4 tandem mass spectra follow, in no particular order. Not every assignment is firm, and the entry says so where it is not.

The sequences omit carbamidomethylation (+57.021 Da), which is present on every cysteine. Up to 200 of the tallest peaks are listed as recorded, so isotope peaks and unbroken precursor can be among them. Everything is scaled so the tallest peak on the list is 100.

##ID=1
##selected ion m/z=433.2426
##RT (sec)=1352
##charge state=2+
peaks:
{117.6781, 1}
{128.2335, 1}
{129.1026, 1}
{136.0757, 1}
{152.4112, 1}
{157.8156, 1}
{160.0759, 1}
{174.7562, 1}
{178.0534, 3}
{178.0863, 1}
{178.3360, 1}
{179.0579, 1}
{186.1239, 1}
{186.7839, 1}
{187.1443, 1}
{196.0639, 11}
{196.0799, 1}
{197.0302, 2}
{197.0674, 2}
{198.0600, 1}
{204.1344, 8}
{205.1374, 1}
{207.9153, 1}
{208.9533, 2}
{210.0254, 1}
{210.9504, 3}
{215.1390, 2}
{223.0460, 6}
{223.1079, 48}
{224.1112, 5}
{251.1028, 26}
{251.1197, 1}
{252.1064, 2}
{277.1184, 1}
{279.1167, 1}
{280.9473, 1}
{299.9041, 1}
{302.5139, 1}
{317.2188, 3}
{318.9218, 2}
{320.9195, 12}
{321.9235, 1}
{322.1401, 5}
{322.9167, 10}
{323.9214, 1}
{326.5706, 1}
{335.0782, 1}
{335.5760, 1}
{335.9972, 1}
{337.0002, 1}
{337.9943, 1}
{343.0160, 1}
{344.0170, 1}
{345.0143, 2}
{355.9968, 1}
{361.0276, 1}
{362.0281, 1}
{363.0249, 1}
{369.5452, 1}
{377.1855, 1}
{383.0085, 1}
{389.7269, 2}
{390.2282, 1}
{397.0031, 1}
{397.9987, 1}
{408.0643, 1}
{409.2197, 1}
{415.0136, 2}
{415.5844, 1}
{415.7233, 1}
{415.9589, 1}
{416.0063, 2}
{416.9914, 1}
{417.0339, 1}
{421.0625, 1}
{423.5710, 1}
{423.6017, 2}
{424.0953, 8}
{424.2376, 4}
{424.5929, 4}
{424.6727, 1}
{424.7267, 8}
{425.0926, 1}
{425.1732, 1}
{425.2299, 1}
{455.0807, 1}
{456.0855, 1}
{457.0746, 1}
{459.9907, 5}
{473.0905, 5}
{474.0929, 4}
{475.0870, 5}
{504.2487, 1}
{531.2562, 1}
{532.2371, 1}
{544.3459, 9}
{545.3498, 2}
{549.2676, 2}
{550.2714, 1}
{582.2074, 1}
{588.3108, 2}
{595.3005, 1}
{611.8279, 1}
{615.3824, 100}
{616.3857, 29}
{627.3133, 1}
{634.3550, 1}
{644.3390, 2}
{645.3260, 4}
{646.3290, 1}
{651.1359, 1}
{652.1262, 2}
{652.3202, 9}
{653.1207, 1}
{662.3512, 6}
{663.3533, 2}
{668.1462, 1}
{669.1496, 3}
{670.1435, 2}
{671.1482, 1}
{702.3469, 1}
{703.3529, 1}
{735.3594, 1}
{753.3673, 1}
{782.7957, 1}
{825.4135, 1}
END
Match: SYANLIGK - confident
Explained peaks:
129.1026: y1-H2O
136.0757: immonium Y
186.1239: y2-H2O
204.1344: y2
205.1374: y2 13C
223.1079: a2
224.1112: a2 13C
251.1028: b2
252.1064: b2 13C
317.2188: y3
322.1401: b3
389.7269: y7++
390.2282: y7++ 13C
424.2376: parent-H2O++
424.7267: parent-NH3++
425.2299: parent-NH3++ 13C
531.2562: b5-H2O
532.2371: b5-NH3
544.3459: y5
545.3498: y5 13C
549.2676: b5
550.2714: b5 13C
615.3824: y6
616.3857: y6 13C
634.3550: a6
644.3390: b6-H2O
645.3260: b6-NH3
646.3290: b6-NH3 13C
662.3512: b6
663.3533: b6 13C
702.3469: b7-NH3
703.3529: b7-NH3 13C

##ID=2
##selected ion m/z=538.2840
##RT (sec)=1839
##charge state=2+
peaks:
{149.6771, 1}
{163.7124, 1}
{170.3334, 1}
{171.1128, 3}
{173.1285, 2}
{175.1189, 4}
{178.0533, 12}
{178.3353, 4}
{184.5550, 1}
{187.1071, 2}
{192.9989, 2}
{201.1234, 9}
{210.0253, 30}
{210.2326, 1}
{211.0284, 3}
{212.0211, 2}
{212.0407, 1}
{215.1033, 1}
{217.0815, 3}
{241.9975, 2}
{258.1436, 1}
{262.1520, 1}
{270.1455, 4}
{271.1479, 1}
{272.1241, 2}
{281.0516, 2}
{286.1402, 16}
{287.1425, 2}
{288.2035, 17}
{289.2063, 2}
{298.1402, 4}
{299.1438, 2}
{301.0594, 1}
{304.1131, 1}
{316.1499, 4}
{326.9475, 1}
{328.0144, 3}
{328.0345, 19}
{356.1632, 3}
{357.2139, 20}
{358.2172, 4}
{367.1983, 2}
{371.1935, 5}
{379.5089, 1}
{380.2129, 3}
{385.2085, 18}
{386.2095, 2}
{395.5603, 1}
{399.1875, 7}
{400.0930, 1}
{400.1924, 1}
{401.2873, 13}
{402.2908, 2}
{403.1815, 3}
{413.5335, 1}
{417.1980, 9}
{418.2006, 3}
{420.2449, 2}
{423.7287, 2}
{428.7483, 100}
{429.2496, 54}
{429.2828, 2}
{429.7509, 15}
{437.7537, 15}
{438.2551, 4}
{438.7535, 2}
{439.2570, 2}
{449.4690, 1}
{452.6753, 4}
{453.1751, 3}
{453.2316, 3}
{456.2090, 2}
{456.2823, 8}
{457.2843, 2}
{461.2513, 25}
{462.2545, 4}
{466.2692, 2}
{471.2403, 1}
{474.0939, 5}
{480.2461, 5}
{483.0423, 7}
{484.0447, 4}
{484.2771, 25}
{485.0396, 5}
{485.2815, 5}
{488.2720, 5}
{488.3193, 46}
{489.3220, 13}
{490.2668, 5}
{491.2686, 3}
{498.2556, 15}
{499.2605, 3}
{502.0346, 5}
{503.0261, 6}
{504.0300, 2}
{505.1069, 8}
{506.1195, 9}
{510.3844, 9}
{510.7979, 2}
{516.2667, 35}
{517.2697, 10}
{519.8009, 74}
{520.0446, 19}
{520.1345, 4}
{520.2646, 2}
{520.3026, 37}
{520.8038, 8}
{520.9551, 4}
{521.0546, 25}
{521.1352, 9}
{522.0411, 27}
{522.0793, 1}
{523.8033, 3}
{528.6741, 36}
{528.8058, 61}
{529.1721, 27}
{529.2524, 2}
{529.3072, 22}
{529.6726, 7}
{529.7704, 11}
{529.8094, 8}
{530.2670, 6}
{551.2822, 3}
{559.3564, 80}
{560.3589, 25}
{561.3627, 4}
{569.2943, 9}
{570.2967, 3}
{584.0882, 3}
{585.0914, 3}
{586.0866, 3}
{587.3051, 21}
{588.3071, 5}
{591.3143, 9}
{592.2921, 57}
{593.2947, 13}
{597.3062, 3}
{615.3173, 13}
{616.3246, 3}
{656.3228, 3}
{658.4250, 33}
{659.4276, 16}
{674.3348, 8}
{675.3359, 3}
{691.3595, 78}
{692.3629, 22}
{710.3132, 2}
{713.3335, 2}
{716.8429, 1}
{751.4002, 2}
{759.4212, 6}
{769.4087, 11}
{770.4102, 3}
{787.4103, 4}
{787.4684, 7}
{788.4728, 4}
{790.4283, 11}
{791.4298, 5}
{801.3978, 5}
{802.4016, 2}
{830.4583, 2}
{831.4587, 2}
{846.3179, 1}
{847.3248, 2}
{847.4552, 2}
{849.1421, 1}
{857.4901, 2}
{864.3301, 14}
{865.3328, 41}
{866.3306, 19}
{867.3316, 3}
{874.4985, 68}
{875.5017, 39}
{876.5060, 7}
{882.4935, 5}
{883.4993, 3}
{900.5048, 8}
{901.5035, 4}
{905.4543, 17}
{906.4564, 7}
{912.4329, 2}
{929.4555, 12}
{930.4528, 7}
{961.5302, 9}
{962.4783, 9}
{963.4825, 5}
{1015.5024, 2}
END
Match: LGDVVMWQK - confident
Explained peaks:
171.1128: b2
258.1436: a3
272.1241: internal-GDV
286.1402: b3
287.1425: b3 13C
357.2139: a4
358.2172: a4 13C
367.1983: b4-H2O
371.1935: internal-GDVV
385.2085: b4
386.2095: b4 13C
417.1980: internal-VMW
418.2006: internal-VMW 13C
453.2316: y7++
456.2823: a5
457.2843: a5 13C
461.2513: y3
462.2545: y3 13C
466.2692: b5-H2O
484.2771: b5
485.2815: b5 13C
516.2667: internal-VVMW
517.2697: internal-VVMW 13C
529.7704: parent-NH3++
530.2670: parent-NH3++ 13C
592.2921: y4
593.2947: y4 13C
597.3062: b6-H2O
615.3173: b6
616.3246: b6 13C
674.3348: y5-NH3
675.3359: y5-NH3 13C
691.3595: y5
692.3629: y5 13C
790.4283: y6
791.4298: y6 13C
801.3978: b7
802.4016: b7 13C
905.4543: y7
906.4564: y7 13C
912.4329: b8-NH3
929.4555: b8
930.4528: b8 13C
962.4783: y8
963.4825: y8 13C

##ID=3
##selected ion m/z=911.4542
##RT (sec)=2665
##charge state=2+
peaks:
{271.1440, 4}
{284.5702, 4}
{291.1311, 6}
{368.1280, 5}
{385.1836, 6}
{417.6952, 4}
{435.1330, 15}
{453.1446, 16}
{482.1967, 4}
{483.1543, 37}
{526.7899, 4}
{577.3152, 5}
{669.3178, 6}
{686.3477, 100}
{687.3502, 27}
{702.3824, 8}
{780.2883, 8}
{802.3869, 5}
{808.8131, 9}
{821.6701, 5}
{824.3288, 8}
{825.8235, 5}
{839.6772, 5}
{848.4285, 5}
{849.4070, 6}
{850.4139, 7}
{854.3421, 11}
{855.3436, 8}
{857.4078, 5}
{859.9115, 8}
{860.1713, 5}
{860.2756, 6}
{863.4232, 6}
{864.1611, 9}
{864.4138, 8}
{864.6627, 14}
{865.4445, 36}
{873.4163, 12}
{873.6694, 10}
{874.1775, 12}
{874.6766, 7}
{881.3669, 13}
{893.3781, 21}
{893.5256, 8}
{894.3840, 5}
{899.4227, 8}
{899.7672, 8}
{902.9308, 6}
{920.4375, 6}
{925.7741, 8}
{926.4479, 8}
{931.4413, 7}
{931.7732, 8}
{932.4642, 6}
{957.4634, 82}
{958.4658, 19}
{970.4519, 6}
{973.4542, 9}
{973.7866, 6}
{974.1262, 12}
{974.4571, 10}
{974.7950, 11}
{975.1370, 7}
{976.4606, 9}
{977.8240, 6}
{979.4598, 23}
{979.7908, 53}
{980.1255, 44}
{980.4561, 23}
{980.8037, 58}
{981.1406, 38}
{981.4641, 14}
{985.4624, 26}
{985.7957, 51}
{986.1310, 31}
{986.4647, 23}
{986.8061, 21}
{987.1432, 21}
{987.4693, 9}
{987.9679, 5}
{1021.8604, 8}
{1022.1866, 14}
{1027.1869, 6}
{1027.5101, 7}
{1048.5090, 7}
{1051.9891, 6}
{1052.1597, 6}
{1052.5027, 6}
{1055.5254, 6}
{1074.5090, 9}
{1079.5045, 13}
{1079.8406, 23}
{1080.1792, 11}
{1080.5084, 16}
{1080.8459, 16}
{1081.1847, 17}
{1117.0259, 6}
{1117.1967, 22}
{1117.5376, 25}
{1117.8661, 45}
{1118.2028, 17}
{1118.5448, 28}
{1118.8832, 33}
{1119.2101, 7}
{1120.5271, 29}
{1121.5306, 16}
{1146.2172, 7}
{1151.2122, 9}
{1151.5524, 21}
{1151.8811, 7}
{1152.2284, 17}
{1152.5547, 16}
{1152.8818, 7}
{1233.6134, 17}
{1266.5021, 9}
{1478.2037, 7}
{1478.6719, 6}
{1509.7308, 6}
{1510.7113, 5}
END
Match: AQIFELYPLNDEDVR - probable
Explained peaks:
702.3824: b6
865.4445: b7
957.4634: y8
958.4658: y8 13C
1120.5271: y9
1121.5306: y9 13C
1233.6134: y10
1509.7308: y12

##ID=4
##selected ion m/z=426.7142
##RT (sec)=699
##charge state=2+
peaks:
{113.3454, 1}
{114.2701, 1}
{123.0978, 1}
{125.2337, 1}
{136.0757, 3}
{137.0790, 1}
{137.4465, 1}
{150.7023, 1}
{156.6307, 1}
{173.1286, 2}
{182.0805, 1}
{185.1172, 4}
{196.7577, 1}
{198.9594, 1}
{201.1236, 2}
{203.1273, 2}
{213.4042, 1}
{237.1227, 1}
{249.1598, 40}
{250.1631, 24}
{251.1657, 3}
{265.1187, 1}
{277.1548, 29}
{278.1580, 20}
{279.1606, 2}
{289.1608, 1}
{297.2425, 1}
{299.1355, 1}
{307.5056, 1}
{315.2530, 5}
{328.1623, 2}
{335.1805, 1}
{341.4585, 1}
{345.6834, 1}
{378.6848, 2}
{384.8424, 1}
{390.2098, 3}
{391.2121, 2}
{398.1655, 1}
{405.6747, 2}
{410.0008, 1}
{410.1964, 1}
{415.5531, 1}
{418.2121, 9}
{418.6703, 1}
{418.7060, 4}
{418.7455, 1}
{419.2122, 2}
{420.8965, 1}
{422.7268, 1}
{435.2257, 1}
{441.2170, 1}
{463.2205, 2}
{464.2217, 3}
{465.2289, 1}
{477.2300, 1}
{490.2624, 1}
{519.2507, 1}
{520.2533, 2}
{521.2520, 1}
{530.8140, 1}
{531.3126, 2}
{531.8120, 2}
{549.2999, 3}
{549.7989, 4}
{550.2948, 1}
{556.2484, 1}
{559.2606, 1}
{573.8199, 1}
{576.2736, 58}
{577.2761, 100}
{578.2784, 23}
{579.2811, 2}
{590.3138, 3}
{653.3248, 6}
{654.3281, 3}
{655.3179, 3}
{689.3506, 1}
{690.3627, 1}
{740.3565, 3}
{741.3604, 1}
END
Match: YIGETNR - unlikely
Explained peaks:
136.0757: immonium Y
137.0790: immonium Y 13C
249.1598: a2
277.1548: b2
289.1608: y2
390.2098: y3
435.2257: a4
463.2205: b4
519.2507: y4
576.2736: y5
689.3506: y6

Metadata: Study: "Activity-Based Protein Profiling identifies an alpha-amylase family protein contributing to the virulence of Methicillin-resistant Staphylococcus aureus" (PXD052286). In terms of species, the sample is from Staphylococcus aureus. The proteins had been digested by trypsin. The instrument was LTQ Orbitrap, and the fragmentation method was CID.